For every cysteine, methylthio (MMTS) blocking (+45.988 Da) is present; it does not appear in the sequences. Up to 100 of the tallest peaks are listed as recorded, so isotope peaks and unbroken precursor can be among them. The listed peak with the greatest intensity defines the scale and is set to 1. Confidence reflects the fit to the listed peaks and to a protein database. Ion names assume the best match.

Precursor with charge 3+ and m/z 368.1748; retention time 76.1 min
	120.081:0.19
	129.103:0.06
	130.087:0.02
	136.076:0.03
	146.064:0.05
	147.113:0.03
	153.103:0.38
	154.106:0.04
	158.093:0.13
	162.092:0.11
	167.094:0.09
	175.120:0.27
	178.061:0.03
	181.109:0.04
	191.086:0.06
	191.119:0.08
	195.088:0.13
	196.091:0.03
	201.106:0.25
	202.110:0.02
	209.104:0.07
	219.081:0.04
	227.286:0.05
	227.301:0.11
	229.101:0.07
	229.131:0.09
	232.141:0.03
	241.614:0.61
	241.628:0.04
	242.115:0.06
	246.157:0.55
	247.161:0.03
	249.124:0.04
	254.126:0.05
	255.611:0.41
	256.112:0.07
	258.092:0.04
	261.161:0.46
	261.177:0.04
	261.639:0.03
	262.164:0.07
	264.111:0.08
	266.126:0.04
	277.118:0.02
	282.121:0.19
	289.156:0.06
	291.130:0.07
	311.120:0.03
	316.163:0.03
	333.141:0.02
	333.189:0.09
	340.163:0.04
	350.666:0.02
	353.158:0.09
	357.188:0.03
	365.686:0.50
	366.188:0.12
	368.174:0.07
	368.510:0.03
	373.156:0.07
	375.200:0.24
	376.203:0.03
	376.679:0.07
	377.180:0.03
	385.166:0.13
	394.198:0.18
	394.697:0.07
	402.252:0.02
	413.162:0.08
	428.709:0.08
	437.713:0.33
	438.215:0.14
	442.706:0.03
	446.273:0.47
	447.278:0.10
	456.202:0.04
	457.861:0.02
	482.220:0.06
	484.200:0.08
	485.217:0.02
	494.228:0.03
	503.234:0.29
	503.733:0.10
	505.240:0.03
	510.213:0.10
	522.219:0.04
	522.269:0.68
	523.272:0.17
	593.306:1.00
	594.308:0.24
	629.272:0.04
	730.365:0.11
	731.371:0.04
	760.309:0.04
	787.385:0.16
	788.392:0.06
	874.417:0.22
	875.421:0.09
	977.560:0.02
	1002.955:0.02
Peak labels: [(175.120, "y1"), (246.157, "y2"), (375.200, "y3"), (522.269, "y4"), (261.639, "y4^2+"), (593.306, "y5"), (730.365, "y6"), (365.686, "y6^2+"), (787.385, "y7"), (394.198, "y7^2+"), (874.417, "y8"), (437.713, "y8^2+"), (503.234, "y9^2+"), (229.101, "b2"), (373.156, "b4"), (510.213, "b5"), (255.611, "b5^2+"), (291.130, "b6^2+"), (158.093, "y1-NH3"), (229.131, "y2-NH3"), (357.188, "y3-H2O"), (505.240, "y4-NH3"), (428.709, "y8-H2O^2+"), (494.228, "y9-H2O^2+"), (282.121, "b6-H2O^2+"), (201.106, "a2"), (482.220, "a5"), (368.174, "prec^3+"), (167.094, "int. GH-CO"), (181.109, "int. HA-CO"), (191.086, "int. MS-CO"), (195.088, "int. GH"), (209.104, "int. HA"), (219.081, "int. MS"), (249.124, "int. FE-CO"), (266.126, "int. GHA"), (277.118, "int. FE"), (353.158, "int. SGHA"), (413.162, "int. MSGH"), (485.217, "int. HAFE"), (120.081, "F immonium"), (196.091, "int. GH isotope"), (202.110, "a2 isotope"), (247.161, "y2 isotope"), (256.112, "b5^2+ isotope"), (366.188, "y6^2+ isotope"), (368.510, "prec^3+ isotope"), (376.203, "y3 isotope"), (394.697, "y7^2+ isotope"), (438.215, "y8^2+ isotope"), (503.733, "y9^2+ isotope"), (523.272, "y4 isotope"), (594.308, "y5 isotope"), (731.371, "y6 isotope"), (788.392, "y7 isotope"), (875.421, "y8 isotope")]
Top candidate: PMSGHAFEAR (confident, 99%)
Modified residues: none
Elemental formula: C47H71N15O14S
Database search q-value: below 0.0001
Neutral mass: 1101.503 Da
Cleavage: one end was not made by the enzyme
Order not shown by the fragments: none

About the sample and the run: Taxonomy: Arabidopsis thaliana. Recorded for this sample: strain: Col-0; material: seedlings, 7-day-old; extract: streptavidin pull-down of biotinylated proteins, on-bead trypsin digest. The sample was digested using trypsin. The instrument was Orbitrap Exploris 480, and the fragmentation method was HCD.